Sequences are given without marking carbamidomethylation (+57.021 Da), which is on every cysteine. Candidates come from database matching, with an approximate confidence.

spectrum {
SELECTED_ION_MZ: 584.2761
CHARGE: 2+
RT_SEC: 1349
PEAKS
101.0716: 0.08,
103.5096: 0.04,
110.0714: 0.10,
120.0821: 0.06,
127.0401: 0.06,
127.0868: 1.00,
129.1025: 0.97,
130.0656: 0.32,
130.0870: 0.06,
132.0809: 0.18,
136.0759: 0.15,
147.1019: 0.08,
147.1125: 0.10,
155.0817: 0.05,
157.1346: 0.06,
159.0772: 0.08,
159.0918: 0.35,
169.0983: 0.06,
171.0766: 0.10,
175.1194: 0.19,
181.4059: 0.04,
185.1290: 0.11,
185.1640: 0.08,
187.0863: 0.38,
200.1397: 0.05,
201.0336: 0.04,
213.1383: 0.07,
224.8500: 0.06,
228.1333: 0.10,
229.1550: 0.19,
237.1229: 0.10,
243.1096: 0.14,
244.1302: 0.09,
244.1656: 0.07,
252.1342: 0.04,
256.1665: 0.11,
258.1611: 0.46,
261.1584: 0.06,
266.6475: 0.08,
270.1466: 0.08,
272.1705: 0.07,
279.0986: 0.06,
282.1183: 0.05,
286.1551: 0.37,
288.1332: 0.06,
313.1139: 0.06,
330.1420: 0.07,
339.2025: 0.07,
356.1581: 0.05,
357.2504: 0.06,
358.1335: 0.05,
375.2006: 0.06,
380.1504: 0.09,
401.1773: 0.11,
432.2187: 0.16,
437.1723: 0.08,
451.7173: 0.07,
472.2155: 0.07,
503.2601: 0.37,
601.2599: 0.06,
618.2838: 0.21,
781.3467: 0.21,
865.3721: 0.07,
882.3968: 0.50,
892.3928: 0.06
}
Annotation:
y1	147.1125
y2	261.1584
y3	375.2006
y4	432.2187
y5	503.2601
y5^2	252.1342
y6	618.2838
y7	781.3467
y8	882.3968
b2	286.1551
y1-H2O	129.1025
y1-NH3	130.0870
y2-NH3	244.1302
y6-NH3	601.2599
y8-NH3	865.3721
a2	258.1611
int(AGN)	243.1096
int(DAGN)	358.1335
imm. Y	136.0759
imm. W	159.0918
Best candidate: VWTYDAGNNK [99%]
Modified residues: none; Formula: C52H74N14O17; Calculated monoisotopic mass: 1166.5356 Da; Mass error: +1.7 ppm; Explained intensity: 47%; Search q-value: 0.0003; Neutral mass: 1166.538 Da; Specificity: one end was not made by the enzyme; Order not fixed by the main ion series: V1-W2

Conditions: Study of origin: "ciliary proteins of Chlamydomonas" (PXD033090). The sample was obtained from Chlamydomonas reinhardtii. Cilia isolated by pH shock deciliation and sucrose gradient; RIPA lysis, acetone precipitation, reduction/alkylation, trypsin digestion in SDC; nano-LC C18 (EASY-nLC1200) on Q Exactive HF-X, DDA top 20 HCD; label-free quantification. Sample conditions: strain: 21gr (CC-1690, mt+); genotype: wild type; material: cilia. The protease here was trypsin. How were the ions fragmented? By HCD.